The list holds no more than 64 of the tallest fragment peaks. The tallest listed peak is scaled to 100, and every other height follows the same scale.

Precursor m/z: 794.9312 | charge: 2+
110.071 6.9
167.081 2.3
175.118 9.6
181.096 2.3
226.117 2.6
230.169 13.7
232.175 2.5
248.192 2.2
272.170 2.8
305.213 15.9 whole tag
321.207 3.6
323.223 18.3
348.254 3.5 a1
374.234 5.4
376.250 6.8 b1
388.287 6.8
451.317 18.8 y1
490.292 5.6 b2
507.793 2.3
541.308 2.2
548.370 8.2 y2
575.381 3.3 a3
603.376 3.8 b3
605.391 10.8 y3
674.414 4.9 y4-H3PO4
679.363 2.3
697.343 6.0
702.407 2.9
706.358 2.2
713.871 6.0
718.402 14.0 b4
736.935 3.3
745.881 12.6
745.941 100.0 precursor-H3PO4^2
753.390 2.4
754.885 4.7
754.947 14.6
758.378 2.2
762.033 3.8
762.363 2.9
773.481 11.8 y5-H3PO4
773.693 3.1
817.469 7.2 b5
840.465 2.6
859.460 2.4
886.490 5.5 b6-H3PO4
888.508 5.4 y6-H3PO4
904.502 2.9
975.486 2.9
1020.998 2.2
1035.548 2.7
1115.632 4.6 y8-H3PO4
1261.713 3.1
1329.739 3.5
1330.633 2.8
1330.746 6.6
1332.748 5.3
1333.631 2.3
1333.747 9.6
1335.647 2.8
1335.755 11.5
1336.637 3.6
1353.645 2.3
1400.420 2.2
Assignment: [TMTpro]-ANIDVS[Phospho]GPK[TMTpro], probability 99%
Chemical formula: C54[13C]14H116N13[15N]4O23P
Monoisotopic mass: 1587.8519 Da
Precursor mass error: -2.5 ppm
Explained intensity: 51%
Bond coverage: 8 of 8
Order not fixed by the main ion series: none

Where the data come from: Recorded for this sample: fraction: 6. Protease used: trypsin. Peptide fragmentation: HCD.